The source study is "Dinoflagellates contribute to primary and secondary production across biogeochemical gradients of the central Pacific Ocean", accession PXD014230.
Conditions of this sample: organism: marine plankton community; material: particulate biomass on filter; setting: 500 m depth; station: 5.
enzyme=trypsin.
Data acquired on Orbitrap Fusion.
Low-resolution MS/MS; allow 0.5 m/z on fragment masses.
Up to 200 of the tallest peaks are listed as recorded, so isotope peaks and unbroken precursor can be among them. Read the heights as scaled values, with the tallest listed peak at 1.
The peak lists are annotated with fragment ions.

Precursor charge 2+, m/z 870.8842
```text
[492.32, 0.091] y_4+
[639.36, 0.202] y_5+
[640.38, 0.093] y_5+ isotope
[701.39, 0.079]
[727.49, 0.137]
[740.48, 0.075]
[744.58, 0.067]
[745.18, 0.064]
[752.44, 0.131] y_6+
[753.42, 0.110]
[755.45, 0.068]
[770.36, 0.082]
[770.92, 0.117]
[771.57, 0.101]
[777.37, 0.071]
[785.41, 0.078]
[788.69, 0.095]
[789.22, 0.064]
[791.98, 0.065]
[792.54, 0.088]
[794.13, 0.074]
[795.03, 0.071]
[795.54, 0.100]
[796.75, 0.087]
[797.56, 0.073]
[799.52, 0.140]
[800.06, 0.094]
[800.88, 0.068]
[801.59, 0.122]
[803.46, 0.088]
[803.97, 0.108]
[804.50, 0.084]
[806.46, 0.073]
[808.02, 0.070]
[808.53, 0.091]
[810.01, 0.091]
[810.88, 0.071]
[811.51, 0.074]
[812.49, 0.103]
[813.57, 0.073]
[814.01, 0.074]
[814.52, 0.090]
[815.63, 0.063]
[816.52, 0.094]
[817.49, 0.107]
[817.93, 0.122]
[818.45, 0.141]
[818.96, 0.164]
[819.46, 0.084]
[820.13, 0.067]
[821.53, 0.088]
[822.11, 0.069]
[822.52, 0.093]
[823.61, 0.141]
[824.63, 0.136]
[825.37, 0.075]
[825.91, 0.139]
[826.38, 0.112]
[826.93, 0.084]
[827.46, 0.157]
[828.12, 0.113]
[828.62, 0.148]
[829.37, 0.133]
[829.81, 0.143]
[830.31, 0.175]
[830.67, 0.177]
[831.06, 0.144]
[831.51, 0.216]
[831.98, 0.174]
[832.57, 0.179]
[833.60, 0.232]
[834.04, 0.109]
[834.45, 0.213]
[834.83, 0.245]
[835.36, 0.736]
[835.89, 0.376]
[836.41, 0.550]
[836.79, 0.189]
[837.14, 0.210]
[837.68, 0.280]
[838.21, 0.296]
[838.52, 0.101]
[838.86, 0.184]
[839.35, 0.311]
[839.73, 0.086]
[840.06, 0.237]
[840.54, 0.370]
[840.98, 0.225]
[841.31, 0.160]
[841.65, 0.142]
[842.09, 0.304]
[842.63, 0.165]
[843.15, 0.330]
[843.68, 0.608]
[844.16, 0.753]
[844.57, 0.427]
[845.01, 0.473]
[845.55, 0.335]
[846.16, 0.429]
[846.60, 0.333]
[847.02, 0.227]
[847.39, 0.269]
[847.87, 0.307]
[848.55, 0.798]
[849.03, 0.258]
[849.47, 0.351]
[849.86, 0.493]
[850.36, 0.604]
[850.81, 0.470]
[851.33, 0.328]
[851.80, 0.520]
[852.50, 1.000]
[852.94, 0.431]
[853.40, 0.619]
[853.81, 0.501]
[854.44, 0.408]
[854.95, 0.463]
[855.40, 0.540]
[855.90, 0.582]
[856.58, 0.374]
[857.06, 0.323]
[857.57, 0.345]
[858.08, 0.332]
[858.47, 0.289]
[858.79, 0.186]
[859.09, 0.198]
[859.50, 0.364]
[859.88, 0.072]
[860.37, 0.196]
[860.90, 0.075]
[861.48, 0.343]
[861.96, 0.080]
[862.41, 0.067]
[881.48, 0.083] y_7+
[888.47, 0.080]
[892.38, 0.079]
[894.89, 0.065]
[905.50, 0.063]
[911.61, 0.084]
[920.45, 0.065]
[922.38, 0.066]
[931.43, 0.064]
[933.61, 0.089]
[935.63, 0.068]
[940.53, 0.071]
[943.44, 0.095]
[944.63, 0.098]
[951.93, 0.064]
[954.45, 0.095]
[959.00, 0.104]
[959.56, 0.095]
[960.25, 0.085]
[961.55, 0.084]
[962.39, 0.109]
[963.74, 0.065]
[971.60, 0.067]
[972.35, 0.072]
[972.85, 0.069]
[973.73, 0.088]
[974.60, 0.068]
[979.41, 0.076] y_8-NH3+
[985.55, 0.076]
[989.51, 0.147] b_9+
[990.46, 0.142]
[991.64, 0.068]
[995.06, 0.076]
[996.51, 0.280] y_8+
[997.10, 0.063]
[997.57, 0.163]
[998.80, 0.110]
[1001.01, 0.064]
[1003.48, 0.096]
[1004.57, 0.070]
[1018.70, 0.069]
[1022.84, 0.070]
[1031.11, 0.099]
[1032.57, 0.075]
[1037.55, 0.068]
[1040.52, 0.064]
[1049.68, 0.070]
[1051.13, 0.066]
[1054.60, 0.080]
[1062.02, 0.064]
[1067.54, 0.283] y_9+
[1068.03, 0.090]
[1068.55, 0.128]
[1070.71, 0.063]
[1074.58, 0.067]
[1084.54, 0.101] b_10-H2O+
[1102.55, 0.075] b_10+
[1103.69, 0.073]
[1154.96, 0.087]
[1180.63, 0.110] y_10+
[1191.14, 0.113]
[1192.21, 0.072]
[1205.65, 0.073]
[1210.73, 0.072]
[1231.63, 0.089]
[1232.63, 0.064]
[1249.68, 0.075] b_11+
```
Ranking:
1) SIAEC[+57.0215]LADEIM[+15.9949]NC[+57.0215]AK [90%]
Modifications: carbamidomethylation on C5, oxidation on M11 and carbamidomethylation on C13
Theoretical neutral mass: 1739.7528 Da
Precursor error: +0.6 ppm
Bond coverage: 7 of 14